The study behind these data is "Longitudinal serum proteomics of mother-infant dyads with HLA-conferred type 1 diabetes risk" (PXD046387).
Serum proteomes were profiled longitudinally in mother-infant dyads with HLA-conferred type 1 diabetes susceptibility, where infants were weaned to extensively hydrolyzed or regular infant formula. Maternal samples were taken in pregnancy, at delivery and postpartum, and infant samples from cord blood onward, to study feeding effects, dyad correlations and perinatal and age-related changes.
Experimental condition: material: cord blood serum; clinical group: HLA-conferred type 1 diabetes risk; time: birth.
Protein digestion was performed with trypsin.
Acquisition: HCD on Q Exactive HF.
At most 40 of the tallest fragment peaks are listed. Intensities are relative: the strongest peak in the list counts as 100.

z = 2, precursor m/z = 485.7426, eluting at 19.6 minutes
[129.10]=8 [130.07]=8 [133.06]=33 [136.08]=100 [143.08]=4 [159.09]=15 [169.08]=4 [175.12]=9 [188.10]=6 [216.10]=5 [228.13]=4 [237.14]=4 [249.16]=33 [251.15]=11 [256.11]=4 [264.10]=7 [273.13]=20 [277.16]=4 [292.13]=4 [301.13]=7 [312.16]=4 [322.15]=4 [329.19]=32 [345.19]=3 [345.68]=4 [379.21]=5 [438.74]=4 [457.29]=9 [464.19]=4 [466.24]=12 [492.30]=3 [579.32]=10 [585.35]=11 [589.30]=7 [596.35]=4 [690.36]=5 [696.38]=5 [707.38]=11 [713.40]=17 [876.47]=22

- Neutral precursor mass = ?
  Subtract 1.00728 from the m/z and multiply the result by 2: 969.471 Da.

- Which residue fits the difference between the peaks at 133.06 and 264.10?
  The spacing comes out at 131.04. That corresponds to methionine (M), residue mass 131.04.

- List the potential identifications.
  NTLHLQMN, 99%

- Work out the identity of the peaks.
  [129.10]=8[unassigned] [130.07]=8[unassigned] [133.06]=33[y1] [136.08]=100[unassigned] [143.08]=4[unassigned] [159.09]=15[unassigned] [169.08]=4[unassigned] [175.12]=9[unassigned] [188.10]=6[a2] [216.10]=5[b2] [228.13]=4[unassigned] [237.14]=4[unassigned] [249.16]=33[unassigned] [251.15]=11[unassigned] [256.11]=4[unassigned] [264.10]=7[y2] [273.13]=20[unassigned] [277.16]=4[unassigned] [292.13]=4[unassigned] [301.13]=7[unassigned] [312.16]=4[unassigned] [322.15]=4[unassigned] [329.19]=32[unassigned] [345.19]=3[b6-H2O²⁺] [345.68]=4[b6-NH3²⁺] [379.21]=5[int HLQ] [438.74]=4[unassigned] [457.29]=9[unassigned] [464.19]=4[unassigned] [466.24]=12[b4] [492.30]=3[int LHLQ] [579.32]=10[b5] [585.35]=11[unassigned] [589.30]=7[unassigned] [596.35]=4[unassigned] [690.36]=5[b6-NH3] [696.38]=5[unassigned] [707.38]=11[b6] [713.40]=17[unassigned] [876.47]=22[unassigned]

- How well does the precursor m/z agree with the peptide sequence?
  The mass error is +0.5 ppm, as the calculated m/z is 485.7424.